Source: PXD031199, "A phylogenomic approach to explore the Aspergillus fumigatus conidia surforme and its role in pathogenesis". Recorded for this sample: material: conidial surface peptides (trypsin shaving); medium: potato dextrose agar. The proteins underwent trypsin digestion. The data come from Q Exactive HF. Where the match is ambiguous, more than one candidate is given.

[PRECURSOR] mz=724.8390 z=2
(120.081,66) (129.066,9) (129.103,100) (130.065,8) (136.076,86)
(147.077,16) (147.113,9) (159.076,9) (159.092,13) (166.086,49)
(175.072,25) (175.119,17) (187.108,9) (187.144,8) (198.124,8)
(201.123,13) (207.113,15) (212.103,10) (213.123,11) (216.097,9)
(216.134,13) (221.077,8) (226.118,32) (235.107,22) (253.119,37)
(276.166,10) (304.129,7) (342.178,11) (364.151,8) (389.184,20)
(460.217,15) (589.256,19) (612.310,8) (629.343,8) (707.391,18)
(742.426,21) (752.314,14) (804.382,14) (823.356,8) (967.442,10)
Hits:
#1 SKPQYAEYAASSF | fairly high, 85%
Formula: C66H93N15O22; Calculated monoisotopic mass: 1447.6620 Da; Backbone bonds with an ion: 4 of 12; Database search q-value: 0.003; From protein: Exo-beta-1,3-glucanase Exg0 (AFUA_1G14450, E9R226); Precursor neutral mass: 1447.663 Da; Termini: one end was not made by the enzyme
Identified fragments:
(120.081,66)(F immonium) (129.066,9)(none) (129.103,100)(none) (130.065,8)(none) (136.076,86)(Y immonium)
(147.077,16)(none) (147.113,9)(none) (159.076,9)(none) (159.092,13)(none) (166.086,49)(y1)
(175.072,25)(none) (175.119,17)(none) (187.108,9)(none) (187.144,8)(none) (198.124,8)(b2-H2O)
(201.123,13)(none) (207.113,15)(none) (212.103,10)(none) (213.123,11)(none) (216.097,9)(none)
(216.134,13)(b2) (221.077,8)(none) (226.118,32)(none) (235.107,22)(y2-H2O) (253.119,37)(y2)
(276.166,10)(none) (304.129,7)(none) (342.178,11)(none) (364.151,8)(YAE internal) (389.184,20)(PQY internal)
(460.217,15)(PQYA internal) (589.256,19)(none) (612.310,8)(none) (629.343,8)(none) (707.391,18)(none)
(742.426,21)(none) (752.314,14)(none) (804.382,14)(b7) (823.356,8)(none) (967.442,10)(none)